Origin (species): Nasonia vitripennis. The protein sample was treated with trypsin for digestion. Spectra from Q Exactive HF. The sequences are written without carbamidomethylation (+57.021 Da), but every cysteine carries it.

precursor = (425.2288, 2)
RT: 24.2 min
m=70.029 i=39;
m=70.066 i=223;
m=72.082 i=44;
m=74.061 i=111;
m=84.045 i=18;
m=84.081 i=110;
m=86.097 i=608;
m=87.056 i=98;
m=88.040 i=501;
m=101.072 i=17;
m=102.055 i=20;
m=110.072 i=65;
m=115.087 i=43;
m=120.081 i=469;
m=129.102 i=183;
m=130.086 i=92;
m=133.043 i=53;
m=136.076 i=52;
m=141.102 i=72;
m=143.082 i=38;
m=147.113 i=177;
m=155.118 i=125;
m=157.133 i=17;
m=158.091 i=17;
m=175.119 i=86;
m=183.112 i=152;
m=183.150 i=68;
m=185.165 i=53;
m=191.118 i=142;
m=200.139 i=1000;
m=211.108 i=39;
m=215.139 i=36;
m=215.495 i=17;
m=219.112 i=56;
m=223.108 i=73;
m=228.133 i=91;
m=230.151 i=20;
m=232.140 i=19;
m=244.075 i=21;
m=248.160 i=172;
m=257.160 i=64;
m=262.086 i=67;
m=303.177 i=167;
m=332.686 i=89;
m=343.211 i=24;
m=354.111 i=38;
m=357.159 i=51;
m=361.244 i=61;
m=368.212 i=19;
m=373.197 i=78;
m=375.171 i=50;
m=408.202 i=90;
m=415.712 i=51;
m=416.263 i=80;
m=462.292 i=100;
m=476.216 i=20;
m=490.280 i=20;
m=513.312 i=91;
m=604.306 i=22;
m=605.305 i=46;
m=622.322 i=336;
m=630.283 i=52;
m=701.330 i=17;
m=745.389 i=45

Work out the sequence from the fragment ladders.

At charge 2+, a precursor m/z of 425.2288 gives a neutral mass of 848.443 Da.

y series, read from the C-terminus, starting from water plus a proton (19.018):
y1 147.113: +128.095 = K
y2 248.160: +101.047 = T
y3 361.244: +113.084 = L/I
y4 462.292: +101.048 = T
y5 622.322: +160.030 = C(+57.02)
Mass difference, last y ion to MH+: 227.13 = a gap consistent with A + R, or L/I + N, or Q + V

Together the steps give <227.13>CTLTK, with each open stretch written as its mass. I and L are not distinguished.

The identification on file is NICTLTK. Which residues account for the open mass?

- NI: calculated 227.127, observed 227.13
The peptide's calculated mass is 848.443 Da.

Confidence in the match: near certain
Fragment ions: imm(T) 74.061, imm(K-NH3) 84.081, imm(L/I) 86.097, a(1) 87.056, y(1)-H2O 129.102, y(1)-NH3 130.086, imm(C(cam)) 133.043, y(1) 147.113, a(2) 200.139, b(2)-NH3 211.108, int. TL 215.139, b(2) 228.133, y(2)-H2O 230.151, int. CT-H2O 244.075, y(2) 248.160, int. CT 262.086, int. ICT-H2O 357.159, y(3) 361.244, int. ICT 375.171, y(4) 462.292, int. CTLT 476.216, y(5)-H2O 604.306, y(5) 622.322